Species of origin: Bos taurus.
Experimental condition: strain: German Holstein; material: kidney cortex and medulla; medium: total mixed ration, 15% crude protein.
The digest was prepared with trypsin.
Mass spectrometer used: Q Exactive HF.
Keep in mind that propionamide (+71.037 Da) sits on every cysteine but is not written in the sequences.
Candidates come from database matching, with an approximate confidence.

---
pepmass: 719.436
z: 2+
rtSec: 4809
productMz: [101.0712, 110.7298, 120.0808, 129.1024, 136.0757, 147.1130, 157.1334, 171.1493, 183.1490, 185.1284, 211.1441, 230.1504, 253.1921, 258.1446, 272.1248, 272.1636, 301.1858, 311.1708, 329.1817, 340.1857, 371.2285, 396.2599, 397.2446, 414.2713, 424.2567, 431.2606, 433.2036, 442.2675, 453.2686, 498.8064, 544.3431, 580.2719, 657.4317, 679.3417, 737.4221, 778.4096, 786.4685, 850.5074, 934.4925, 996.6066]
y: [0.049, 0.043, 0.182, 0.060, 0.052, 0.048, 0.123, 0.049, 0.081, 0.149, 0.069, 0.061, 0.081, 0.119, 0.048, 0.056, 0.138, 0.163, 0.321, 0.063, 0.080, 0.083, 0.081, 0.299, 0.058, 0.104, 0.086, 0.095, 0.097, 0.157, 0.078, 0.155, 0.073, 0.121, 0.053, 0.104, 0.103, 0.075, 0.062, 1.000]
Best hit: LASGIPIELLGNIK
Certainty: 99%
PTMs: none
Elemental formula: C66H116N16O19
Monoisotopic mass: 1436.8603 Da
Cleavages seen: 9 of 13
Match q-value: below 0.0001
Source protein: 25/26-hydroxycholesterol 7alpha-hydroxylase (CYP7B1, E1BAX6)
Species: Bos taurus
Neutral mass: 1436.857 Da
Stretches of unproven order: L1-A2, P6-I7, G11-I13
Peak labels: 129.1024 -> y1-H2O, 147.1130 -> y1, 157.1334 -> a2, 183.1490 -> int(IP-CO), 185.1284 -> b2, 211.1441 -> int(IP), 258.1446 -> int(SGI), 272.1636 -> b3, 301.1858 -> a4, 311.1708 -> b4-H2O, 329.1817 -> b4, 340.1857 -> int(PIE), 414.2713 -> a5, 424.2567 -> b5-H2O, 431.2606 -> y4, 442.2675 -> b5, 453.2686 -> int(IPIE), 498.8064 -> y9²⁺, 544.3431 -> y5, 657.4317 -> y6, 786.4685 -> y7, 996.6066 -> y9